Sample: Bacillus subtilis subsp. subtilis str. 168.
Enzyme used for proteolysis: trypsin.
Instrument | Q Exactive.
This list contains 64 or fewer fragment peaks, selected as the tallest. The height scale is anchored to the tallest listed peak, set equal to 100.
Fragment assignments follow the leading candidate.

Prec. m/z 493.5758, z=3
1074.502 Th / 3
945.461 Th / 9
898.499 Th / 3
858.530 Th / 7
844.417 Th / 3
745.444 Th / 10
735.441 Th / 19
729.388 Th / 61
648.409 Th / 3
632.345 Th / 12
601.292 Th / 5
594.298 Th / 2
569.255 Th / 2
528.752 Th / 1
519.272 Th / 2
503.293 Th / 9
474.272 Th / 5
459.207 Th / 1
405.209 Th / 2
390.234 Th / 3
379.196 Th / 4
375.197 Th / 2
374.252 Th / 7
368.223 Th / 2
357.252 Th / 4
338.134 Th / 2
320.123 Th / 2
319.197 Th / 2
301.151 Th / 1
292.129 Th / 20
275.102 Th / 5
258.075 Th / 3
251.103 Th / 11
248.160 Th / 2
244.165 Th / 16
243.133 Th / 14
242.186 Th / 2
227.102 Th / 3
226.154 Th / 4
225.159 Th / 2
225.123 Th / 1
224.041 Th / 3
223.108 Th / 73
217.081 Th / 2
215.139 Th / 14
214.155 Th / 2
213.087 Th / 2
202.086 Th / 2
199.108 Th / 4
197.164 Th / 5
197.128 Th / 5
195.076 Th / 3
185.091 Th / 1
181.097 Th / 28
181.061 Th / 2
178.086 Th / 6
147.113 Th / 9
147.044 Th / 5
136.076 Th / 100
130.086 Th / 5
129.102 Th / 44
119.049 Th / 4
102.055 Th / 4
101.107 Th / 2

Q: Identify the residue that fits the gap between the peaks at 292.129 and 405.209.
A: The gap equals 113.080 and corresponds to leucine or isoleucine (L/I), which has a residue mass of 113.084.

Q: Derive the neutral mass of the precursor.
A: In daltons, 1477.706, from (m/z − 1.00728) × 3.

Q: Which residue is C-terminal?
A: K, that is, lysine.

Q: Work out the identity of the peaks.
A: 147.113 y1 +K, 374.252 y3 +AR, 503.293 y4 +E, 729.388 y6 +PE, 844.417 y7 +D, 945.461 y8 +T, 1074.502 y9 +E, 594.298 y10++ +L, 292.129 b2 +YQ, 405.209 b3 +L, 129.102 y1-H2O, 130.086 y1-NH3, 528.752 y9-H2O++, 275.102 b2-NH3, 185.091 internal DP-CO, 199.108 internal PE-CO, 213.087 internal DP, 215.139 internal LE-CO, 217.081 internal TD, 225.123 internal LE-H2O, 227.102 internal PE, 243.133 internal LE, 459.207 internal LETD, 101.107 imm. K, 102.055 imm. E, 136.076 imm. Y

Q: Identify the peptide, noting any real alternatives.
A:
* YQLETDPEEARK - 99%

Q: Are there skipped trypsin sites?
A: Count: 1. Location: after R11.

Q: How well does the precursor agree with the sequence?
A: The computed m/z is 493.5756; the error is therefore +0.5 ppm.

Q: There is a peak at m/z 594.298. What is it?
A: The ion y10++ accounts for m/z 594.298: the last 10 residues (LETDPEEARK), charge 2+.